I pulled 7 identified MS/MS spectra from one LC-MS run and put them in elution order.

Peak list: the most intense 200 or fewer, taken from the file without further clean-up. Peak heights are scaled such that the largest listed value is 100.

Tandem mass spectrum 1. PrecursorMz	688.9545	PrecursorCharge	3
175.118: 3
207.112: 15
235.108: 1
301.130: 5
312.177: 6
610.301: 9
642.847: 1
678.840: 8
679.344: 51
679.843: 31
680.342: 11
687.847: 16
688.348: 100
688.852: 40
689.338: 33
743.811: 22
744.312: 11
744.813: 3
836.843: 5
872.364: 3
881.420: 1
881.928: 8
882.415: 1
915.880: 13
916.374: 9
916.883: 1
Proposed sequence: AYSAGEPEAC[Carbamidomethyl]KQDHC[Carbamidomethyl]ADR [90%]
PTMs: carbamidomethylation on C10 and carbamidomethylation on C15
Labelled peaks:
| m/z | ion |
|---|---|
| 175.118 | y1 |
| 207.112 | a2 |
| 235.108 | b2 |
| 743.811 | y12^2 |
| 744.312 | y12^2 13C |
| 744.813 | y12^2 13C2 |
| 836.843 | y14^2 |
| 872.364 | y15^2 |
| 915.880 | y16^2 |

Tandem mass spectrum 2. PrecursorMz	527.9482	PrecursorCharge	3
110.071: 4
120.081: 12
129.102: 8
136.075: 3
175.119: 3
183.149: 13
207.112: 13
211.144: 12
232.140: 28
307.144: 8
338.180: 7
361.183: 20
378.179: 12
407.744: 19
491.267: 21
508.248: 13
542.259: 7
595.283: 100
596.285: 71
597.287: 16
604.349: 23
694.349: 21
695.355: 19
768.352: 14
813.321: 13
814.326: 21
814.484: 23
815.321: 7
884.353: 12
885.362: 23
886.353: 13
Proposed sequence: NSKPDPEPLILAC[Carbamidomethyl]K [90%]
PTMs: carbamidomethylation on C13
Labelled peaks:
| m/z | ion |
|---|---|
| 129.102 | y1-H2O |
| 307.144 | y2 |
| 378.179 | y3 |
| 407.744 | y7^2 |
| 491.267 | y4 |
| 542.259 | b5 |
| 604.349 | y5 |
| 768.352 | b7 |
| 814.484 | y7 |

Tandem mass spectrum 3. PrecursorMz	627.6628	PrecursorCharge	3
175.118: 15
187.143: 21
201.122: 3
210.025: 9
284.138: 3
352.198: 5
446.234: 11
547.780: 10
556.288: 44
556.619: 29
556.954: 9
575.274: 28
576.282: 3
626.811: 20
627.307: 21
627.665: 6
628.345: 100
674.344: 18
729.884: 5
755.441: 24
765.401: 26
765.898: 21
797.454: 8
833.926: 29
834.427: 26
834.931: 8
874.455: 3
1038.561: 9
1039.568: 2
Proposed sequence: TLHALREADSLVEAAER [99%]
PTMs: none
Labelled peaks:
| m/z | ion |
|---|---|
| 175.118 | y1 |
| 187.143 | a2 |
| 201.122 | internal SL |
| 352.198 | b3 |
| 446.234 | y4 |
| 547.780 | b10^2 |
| 556.288 | y15^3 |
| 556.619 | y15^3 13C |
| 556.954 | y15^3 13C2 |
| 575.274 | y5 |
| 576.282 | y5 13C |
| 627.665 | p^3 |
| 674.344 | y6 |
| 729.884 | y13^2 |
| 765.401 | y14^2 |
| 765.898 | y14^2 13C |
| 833.926 | y15^2 |
| 834.427 | y15^2 13C |
| 834.931 | y15^2 13C2 |
| 874.455 | y8 |

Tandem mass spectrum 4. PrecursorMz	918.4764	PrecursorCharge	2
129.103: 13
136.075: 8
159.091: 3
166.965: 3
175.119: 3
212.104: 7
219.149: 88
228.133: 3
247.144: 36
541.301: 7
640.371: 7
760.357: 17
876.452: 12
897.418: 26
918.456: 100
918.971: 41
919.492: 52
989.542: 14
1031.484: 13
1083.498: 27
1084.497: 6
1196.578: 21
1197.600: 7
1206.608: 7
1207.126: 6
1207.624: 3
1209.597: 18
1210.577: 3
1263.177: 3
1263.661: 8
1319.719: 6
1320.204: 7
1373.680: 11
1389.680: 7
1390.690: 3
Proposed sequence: NLLEAVLWHGGEAEAAR [90%]
PTMs: none
Labelled peaks:
| m/z | ion |
|---|---|
| 159.091 | imm. W |
| 175.119 | y1 |
| 228.133 | b2 |
| 541.301 | b5 |
| 640.371 | b6 |
| 760.357 | y8 |
| 897.418 | y9 |
| 1083.498 | y10 |
| 1084.497 | y10 13C |
| 1196.578 | y11 |
| 1373.680 | b13-NH3 |

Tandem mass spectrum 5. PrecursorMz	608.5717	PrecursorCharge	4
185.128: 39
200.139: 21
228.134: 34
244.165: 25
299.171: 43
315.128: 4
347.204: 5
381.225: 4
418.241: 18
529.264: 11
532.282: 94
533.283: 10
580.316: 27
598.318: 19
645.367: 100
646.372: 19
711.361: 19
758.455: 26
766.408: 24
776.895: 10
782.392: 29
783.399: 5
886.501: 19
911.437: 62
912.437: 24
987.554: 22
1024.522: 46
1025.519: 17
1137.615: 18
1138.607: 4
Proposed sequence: ALNLADPALTDAQLIEAMAQHPK [98%]
PTMs: none
Labelled peaks:
| m/z | ion |
|---|---|
| 185.128 | b2 |
| 200.139 | internal LN-CO |
| 228.134 | internal LN |
| 244.165 | y2 |
| 299.171 | b3 |
| 315.128 | internal DAQ |
| 381.225 | y3 |
| 580.316 | y5 |
| 598.318 | b6 |
| 711.361 | y6 |
| 766.408 | b8 |
| 776.895 | y14^2 |
| 782.392 | y7 |
| 783.399 | y7 13C |
| 911.437 | y8 |
| 912.437 | y8 13C |
| 1024.522 | y9 |
| 1025.519 | y9 13C |
| 1137.615 | y10 |

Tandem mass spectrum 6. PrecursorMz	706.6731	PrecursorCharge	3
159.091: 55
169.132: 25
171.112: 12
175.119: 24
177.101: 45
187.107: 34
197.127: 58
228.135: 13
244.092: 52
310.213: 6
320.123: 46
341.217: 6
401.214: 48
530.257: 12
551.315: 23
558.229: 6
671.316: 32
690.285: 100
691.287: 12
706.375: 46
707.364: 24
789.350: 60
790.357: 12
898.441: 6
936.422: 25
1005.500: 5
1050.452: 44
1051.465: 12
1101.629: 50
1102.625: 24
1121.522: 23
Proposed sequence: DQWQILNVANFVC[Carbamidomethyl]EPER [99%]
PTMs: carbamidomethylation on C13
Labelled peaks:
| m/z | ion |
|---|---|
| 159.091 | imm. W |
| 171.112 | internal VA |
| 175.119 | y1 |
| 228.135 | internal LN |
| 244.092 | b2 |
| 341.217 | internal ILN |
| 401.214 | y3 |
| 530.257 | y4 |
| 558.229 | b4 |
| 671.316 | b5 |
| 690.285 | y5 |
| 691.287 | y5 13C |
| 789.350 | y6 |
| 790.357 | y6 13C |
| 898.441 | b7 |
| 936.422 | y7 |

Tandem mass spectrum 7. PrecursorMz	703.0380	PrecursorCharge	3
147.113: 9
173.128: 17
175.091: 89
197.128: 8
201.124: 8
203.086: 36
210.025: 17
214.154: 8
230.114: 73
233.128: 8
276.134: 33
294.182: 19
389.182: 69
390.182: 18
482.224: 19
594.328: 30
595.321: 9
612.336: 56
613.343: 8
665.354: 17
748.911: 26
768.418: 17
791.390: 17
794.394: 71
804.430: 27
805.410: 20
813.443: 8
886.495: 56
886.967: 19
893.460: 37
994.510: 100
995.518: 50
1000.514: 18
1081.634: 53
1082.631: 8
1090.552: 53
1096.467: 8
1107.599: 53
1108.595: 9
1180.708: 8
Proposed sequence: QLGAELPYQITVEIEEFK [90%]
PTMs: none
Labelled peaks:
| m/z | ion |
|---|---|
| 147.113 | y1 |
| 173.128 | internal TV-CO |
| 201.124 | internal TV |
| 214.154 | a2 |
| 294.182 | y2 |
| 389.182 | internal PYQ |
| 482.224 | b5-NH3 |
| 594.328 | b6-H2O |
| 612.336 | b6 |
| 613.343 | b6 13C |
| 665.354 | y5 |
| 794.394 | y6 |
| 893.460 | y7 |
| 994.510 | y8 |
| 995.518 | y8 13C |
| 1000.514 | b9 |
| 1107.599 | y9 |
| 1108.595 | y9 13C |

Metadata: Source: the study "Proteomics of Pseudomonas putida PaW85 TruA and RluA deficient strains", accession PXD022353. The sample is from Pseudomonas putida KT2440. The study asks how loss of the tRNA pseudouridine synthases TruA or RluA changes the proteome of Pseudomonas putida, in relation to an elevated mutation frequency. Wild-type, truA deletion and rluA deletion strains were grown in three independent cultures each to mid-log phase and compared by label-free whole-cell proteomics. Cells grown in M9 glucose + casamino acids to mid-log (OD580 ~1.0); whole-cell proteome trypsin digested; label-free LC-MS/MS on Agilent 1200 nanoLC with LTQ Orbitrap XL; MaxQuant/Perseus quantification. Sample conditions: strain: PaW85 (KT2440 isogenic); material: whole cells; genotype: rluA deletion; medium: M9 glucose + casamino acids; time: mid-log phase. Protease: trypsin. MS/MS acquired on LTQ Orbitrap XL.